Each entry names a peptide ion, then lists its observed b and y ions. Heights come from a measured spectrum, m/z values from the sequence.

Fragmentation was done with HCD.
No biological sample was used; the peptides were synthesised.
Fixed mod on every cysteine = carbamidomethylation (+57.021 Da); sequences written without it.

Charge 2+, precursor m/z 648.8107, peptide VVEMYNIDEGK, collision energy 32
  147.113; 3.1 "y1"
  199.144; 74.9 "b2"
  204.134; 15.2 "y2"
  328.187; 31.6 "b3"
  333.177; 19.7 "y3"
  419.701; 2.2 "y7++"
  448.204; 43.5 "y4"
  459.227; 3.0 "b4"
  485.221; 1.4 "y8++"
  561.288; 20.8 "y5"
  599.276; 0.4 "y10++"
  622.291; 0.5 "b5"
  675.331; 37.0 "y6"
  838.394; 57.7 "y7"
  969.435; 46.9 "y8"
  1098.477; 100.0 "y9"
  1197.546; 11.8 "y10"

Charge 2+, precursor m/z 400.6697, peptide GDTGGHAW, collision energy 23
  173.056; 42.4 "b2"
  205.097; 21.2 "y1"
  264.122; 1.1 "y5++"
  274.103; 14.3 "b3"
  276.134; 16.1 "y2"
  298.625; 3.1 "b7++"
  314.646; 79.1 "y6++"
  331.125; 0.9 "b4"
  372.159; 3.6 "y7++"
  413.193; 7.1 "y3"
  470.215; 26.5 "y4"
  525.205; 1.4 "b6"
  527.236; 100.0 "y5"
  596.242; 10.9 "b7"
  628.284; 83.6 "y6"

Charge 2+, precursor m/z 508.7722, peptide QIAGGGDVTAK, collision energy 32
  147.113; 11.1 "y1"
  218.150; 12.8 "y2"
  242.150; 11.9 "b2"
  295.661; 0.3 "y6++"
  313.187; 3.1 "b3"
  319.198; 25.1 "y3"
  324.172; 1.8 "y7++"
  352.682; 3.1 "y8++"
  388.201; 4.8 "y9++"
  418.266; 16.1 "y4"
  444.743; 0.2 "y10++"
  533.293; 4.6 "y5"
  590.314; 11.5 "y6"
  647.336; 33.2 "y7"
  698.347; 0.3 "b8"
  704.357; 76.2 "y8"
  775.394; 100.0 "y9"
  870.432; 1.2 "b10"
  888.479; 3.9 "y10"

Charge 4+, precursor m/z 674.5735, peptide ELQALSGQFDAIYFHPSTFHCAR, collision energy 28
  175.119; 6.7 "y1"
  243.134; 20.2 "b2"
  272.126; 4.8 "y4++"
  371.193; 27.4 "b3"
  442.230; 28.9 "b4"
  474.884; 5.1 "y11+++"
  488.227; 24.8 "y8++"
  512.579; 6.8 "y12+++"
  543.246; 8.0 "y4"
  555.314; 20.1 "b5"
  556.756; 26.0 "y9++"
  623.623; 8.9 "y15+++"
  630.291; 36.6 "y10++"
  642.346; 13.3 "b6"
  711.822; 98.6 "y11++"
  714.327; 17.1 "y18+++"
  752.021; 18.0 "y19+++"
  768.364; 55.0 "y12++"
  803.883; 64.6 "y13++"
  827.426; 21.1 "b8"
  861.396; 96.1 "y14++"
  934.930; 100.0 "y15++"
  975.447; 42.6 "y8"
  1027.470; 26.0 "y17++"
  1070.987; 28.0 "y18++"

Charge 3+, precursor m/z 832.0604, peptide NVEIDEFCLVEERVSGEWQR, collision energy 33
  175.119; 15.2 "y1"
  214.119; 71.6 "b2"
  303.178; 2.3 "y2"
  343.161; 50.4 "b3"
  456.245; 2.8 "b4"
  489.257; 14.2 "y3"
  509.265; 7.4 "y8++"
  571.272; 2.3 "b5"
  573.786; 14.9 "y9++"
  638.307; 11.8 "y10++"
  675.321; 3.1 "y5"
  687.842; 10.7 "y11++"
  744.384; 10.9 "y12++"
  762.353; 9.1 "y6"
  824.399; 26.6 "y13++"
  861.421; 5.7 "y7"
  897.933; 40.2 "y14++"
  910.430; 2.6 "b15++"
  962.455; 48.4 "y15++"
  1017.522; 3.2 "y8"
  1019.968; 87.9 "y16++"
  1076.510; 65.4 "y17++"
  1141.031; 100.0 "y18++"
  1146.565; 4.5 "y9"

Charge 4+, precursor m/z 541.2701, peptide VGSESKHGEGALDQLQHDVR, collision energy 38
  157.097; 17.9 "b2"
  175.119; 43.3 "y1"
  195.111; 2.6 "y3++"
  244.129; 3.8 "b3"
  263.640; 8.9 "y4++"
  274.187; 100.0 "y2"
  327.670; 3.8 "y5++"
  389.214; 18.1 "y3"
  505.754; 4.2 "y8++"
  525.594; 5.7 "y14+++"
  526.273; 41.2 "y4"
  562.296; 6.7 "y9++"
  597.303; 3.9 "y16+++"
  634.299; 7.5 "b13++"
  640.317; 3.6 "y17+++"
  654.332; 40.2 "y5"
  669.328; 4.4 "y18+++"
  688.335; 12.0 "y19+++"
  719.358; 11.1 "y13++"
  767.416; 20.0 "y6"
  787.887; 14.9 "y14++"
  895.451; 16.0 "y16++"
  1010.501; 13.5 "y8"
  1123.585; 4.7 "y9"

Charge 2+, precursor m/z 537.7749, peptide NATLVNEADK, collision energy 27
  147.113; 12.5 "y1"
  186.087; 46.1 "b2"
  262.140; 6.6 "y2"
  287.135; 13.6 "b3"
  394.711; 6.3 "y7++"
  576.262; 23.2 "y5"
  675.331; 59.3 "y6"
  788.415; 64.6 "y7"
  889.463; 100.0 "y8"
  960.500; 7.7 "y9"

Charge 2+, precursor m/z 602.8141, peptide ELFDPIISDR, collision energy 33
  175.119; 10.8 "y1"
  243.134; 19.9 "b2"
  290.146; 1.4 "y2"
  350.703; 25.6 "y6++"
  377.178; 16.8 "y3"
  390.202; 0.8 "b3"
  408.217; 1.9 "y7++"
  490.262; 23.5 "y4"
  505.229; 1.5 "b4"
  603.346; 16.7 "y5"
  700.399; 100.0 "y6"
  715.366; 0.5 "b6"
  815.426; 24.6 "y7"
  962.494; 25.7 "y8"
  1075.578; 0.4 "y9"

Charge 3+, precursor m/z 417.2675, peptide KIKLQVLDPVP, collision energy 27
  116.071; 100.0 "y1"
  215.139; 0.3 "y2"
  242.186; 1.1 "b2"
  355.750; 1.8 "b6++"
  370.281; 0.7 "b3"
  469.805; 28.1 "b8++"
  483.365; 0.8 "b4"
  518.332; 10.7 "b9++"
  567.866; 2.5 "b10++"
  611.424; 2.1 "b5"
  710.492; 4.5 "b6"
  823.576; 4.2 "b7"
  938.603; 11.6 "b8"
  1035.656; 1.7 "b9"

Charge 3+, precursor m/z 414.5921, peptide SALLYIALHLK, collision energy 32
  147.113; 8.7 "y1"
  159.076; 48.9 "b2"
  260.197; 13.0 "y2"
  272.160; 35.0 "b3"
  291.192; 2.3 "y5++"
  347.734; 3.4 "y6++"
  385.245; 9.7 "b4"
  397.256; 43.1 "y3"
  429.266; 5.6 "y7++"
  485.808; 3.1 "y8++"
  510.340; 24.0 "y4"
  581.377; 100.0 "y5"
  694.461; 68.7 "y6"
  857.524; 56.6 "y7"
  970.608; 7.9 "y8"

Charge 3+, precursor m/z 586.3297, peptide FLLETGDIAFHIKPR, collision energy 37
  175.119; 28.0 "y1"
  261.160; 100.0 "b2"
  272.172; 77.7 "y2"
  325.708; 25.5 "y5++"
  374.244; 9.3 "b3"
  399.243; 18.4 "y6++"
  400.267; 71.3 "y3"
  434.761; 20.2 "y7++"
  491.303; 26.2 "y8++"
  513.351; 59.7 "y4"
  548.817; 13.8 "y9++"
  577.327; 26.7 "y10++"
  627.851; 60.5 "y11++"
  650.410; 87.2 "y5"
  692.373; 27.6 "y12++"
  748.915; 22.9 "y13++"
  797.478; 79.1 "y6"
  805.457; 4.0 "y14++"
  868.515; 99.2 "y7"
  981.599; 28.7 "y8"
  1096.626; 9.0 "y9"
  1153.648; 24.7 "y10"
  1254.695; 28.3 "y11"
  1383.738; 7.7 "y12"

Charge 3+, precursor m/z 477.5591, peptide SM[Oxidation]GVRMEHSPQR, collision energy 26
  175.119; 6.9 "y1"
  200.619; 1.7 "y3++"
  235.075; 5.9 "b2"
  244.135; 0.8 "y4++"
  292.096; 0.8 "b3"
  312.664; 10.4 "y5++"
  400.230; 40.7 "y3"
  404.178; 3.6 "b7++"
  472.707; 19.3 "b8++"
  487.262; 33.5 "y4"
  516.224; 19.9 "b9++"
  520.756; 5.7 "y8++"
  570.291; 3.9 "y9++"
  598.801; 100.0 "y10++"
  624.321; 7.3 "y5"
  628.779; 3.1 "b11++"
  672.319; 7.3 "y11++"
  807.349; 12.5 "b7"

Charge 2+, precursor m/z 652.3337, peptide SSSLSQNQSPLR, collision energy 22
  175.071; 5.7 "b2"
  175.119; 12.7 "y1"
  262.103; 17.5 "b3"
  288.203; 2.2 "y2"
  375.187; 18.4 "b4"
  385.256; 49.9 "y3"
  421.728; 1.1 "y7++"
  462.219; 13.6 "b5"
  465.244; 10.7 "y8++"
  472.288; 51.8 "y4"
  521.786; 19.5 "y9++"
  565.302; 47.9 "y10++"
  590.278; 9.9 "b6"
  600.346; 19.5 "y5"
  608.818; 6.1 "y11++"
  704.321; 6.8 "b7"
  714.389; 46.4 "y6"
  832.380; 15.9 "b8"
  842.448; 35.4 "y7"
  919.412; 16.1 "b9"
  929.480; 100.0 "y8"
  1016.464; 1.2 "b10"
  1042.564; 8.4 "y9"
  1129.596; 10.7 "y10"